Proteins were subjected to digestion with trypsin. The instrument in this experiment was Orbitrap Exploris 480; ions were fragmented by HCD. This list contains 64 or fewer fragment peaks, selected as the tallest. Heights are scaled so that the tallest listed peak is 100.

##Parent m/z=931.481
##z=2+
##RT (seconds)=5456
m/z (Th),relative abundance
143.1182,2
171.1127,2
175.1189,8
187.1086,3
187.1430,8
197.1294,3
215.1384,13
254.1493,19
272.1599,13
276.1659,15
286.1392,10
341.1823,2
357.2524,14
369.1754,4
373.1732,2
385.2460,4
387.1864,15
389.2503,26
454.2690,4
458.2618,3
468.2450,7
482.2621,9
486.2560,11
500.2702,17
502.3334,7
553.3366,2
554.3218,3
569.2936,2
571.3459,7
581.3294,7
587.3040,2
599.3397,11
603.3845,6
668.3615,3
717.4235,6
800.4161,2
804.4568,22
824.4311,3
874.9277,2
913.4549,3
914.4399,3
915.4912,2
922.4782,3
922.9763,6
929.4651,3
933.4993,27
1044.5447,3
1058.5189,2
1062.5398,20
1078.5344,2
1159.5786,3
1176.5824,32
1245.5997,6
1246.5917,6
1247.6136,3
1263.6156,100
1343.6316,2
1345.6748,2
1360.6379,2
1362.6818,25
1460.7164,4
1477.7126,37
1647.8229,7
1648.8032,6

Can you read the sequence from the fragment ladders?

Precursor at m/z 931.481 and 2+, hence neutral mass 1860.947 Da.

y ions read from the C-terminal end; the starting point is water plus a proton (19.018):
y1 175.1189: +156.1011 = R
y2 276.1659: +101.0470 = T
y3 389.2503: +113.0844 = L/I
y4 502.3334: +113.0831 = L/I
y5 603.3845: +101.0511 = T
y6 717.4235: +114.0390 = N
y7 804.4568: +87.0333 = S
y8 933.4993: +129.0425 = E
y9 1062.5398: +129.0405 = E
y10 1176.5824: +114.0426 = N
y11 1263.6156: +87.0332 = S
y12 1362.6818: +99.0662 = V
y13 1477.7126: +115.0308 = D
y15 1647.8229: +170.1103 = a gap that could be A + V, or G + L/I
Going from the last y ion to the whole peptide (MH+): 214.13 = a gap that could be L/I + T

Start at 1.007 (a proton) and follow the b series from the N-terminus:
b2 215.1384: +214.1311 = a gap that could be L/I + T
b3 272.1599: +57.0215 = G
b4 385.2460: +113.0861 = L/I
b5 500.2702: +115.0242 = D
b6 599.3397: +99.0695 = V
b8 800.4161: +201.0764 = a gap that could be N + S
b9 929.4651: +129.0490 = E

That gives [214.1311]GLDVSNEESNTLLTR; these steps do not settle the rest. L = Leu or Ile.

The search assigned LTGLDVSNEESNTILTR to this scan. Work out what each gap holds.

LT accounts for the 214.1311 gap (calc. 214.132).
Its calculated mass is 1860.943 Da, and the precursor gives 1860.947.

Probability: 0.99
Interpreted peaks:
175.1189,y1
276.1659,y2
389.2503,y3
502.3334,y4
603.3845,y5
717.4235,y6
804.4568,y7
933.4993,y8
1062.5398,y9
1176.5824,y10
1263.6156,y11
1362.6818,y12
1477.7126,y13
1647.8229,y15
874.9277,y16²⁺
215.1384,b2
272.1599,b3
385.2460,b4
500.2702,b5
599.3397,b6
800.4161,b8
929.4651,b9
915.4912,y8-H2O
1245.5997,y11-H2O
1246.5917,y11-NH3
197.1294,b2-H2O
254.1493,b3-H2O
482.2621,b5-H2O
581.3294,b6-H2O
668.3615,b7-H2O
187.1430,a2
357.2524,a4
571.3459,a6
922.4782,prec-H2O²⁺
143.1182,internal-GL-CO
171.1127,internal-GL
187.1086,internal-VS
286.1392,internal-GLD
387.1864,internal-TGLD
922.9763,prec-H2O²⁺ 13C